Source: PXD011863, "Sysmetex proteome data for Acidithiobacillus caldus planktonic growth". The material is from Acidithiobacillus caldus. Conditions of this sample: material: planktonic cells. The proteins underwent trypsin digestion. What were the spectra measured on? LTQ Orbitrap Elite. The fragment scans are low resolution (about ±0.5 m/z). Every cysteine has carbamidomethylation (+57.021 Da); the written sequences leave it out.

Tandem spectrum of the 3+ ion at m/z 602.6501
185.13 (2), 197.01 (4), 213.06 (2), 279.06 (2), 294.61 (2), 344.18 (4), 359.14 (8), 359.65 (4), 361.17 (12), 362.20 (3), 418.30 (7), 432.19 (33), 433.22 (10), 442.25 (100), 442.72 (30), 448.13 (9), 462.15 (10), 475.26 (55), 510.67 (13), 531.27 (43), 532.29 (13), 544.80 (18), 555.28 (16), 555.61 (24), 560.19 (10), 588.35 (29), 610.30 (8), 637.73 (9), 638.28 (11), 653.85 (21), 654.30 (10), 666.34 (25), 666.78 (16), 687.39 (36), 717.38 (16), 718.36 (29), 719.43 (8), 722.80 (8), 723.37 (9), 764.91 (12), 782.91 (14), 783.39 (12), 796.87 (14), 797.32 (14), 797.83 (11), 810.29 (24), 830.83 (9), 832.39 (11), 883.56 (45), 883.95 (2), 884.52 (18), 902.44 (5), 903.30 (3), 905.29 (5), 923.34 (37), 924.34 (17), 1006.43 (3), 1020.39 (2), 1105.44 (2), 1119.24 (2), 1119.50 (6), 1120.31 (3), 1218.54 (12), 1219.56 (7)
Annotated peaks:
418.30  y4
475.26  y5
588.35  y6
294.61  y6^2
687.39  y7
344.18  y7^2
883.56  y9
442.25  y9^2
279.06  b2
810.29  b7
923.34  b8
462.15  b8^2
1020.39  b9
510.67  b9^2
1119.50  b10
560.19  b10^2
1218.54  b11
666.34  b12^2
830.83  b16^2
905.29  b8-18
764.91  y15^2 or b15-18^2
924.34  b8 isotope
1120.31  b10 isotope
1219.56  b11 isotope
Leading candidate: YDFPGDDIPVVIGSALK
Reliability: 99%
Alternatives: nothing close
Modifications: none | Elemental formula: C84H128N18O26 | Precursor error: +2.1 ppm | Bonds covered: 9 of 16 | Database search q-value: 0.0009 | Source protein: Elongation factor Tu (tuf, A0A1E7YQP0) | Protein positions: 161-177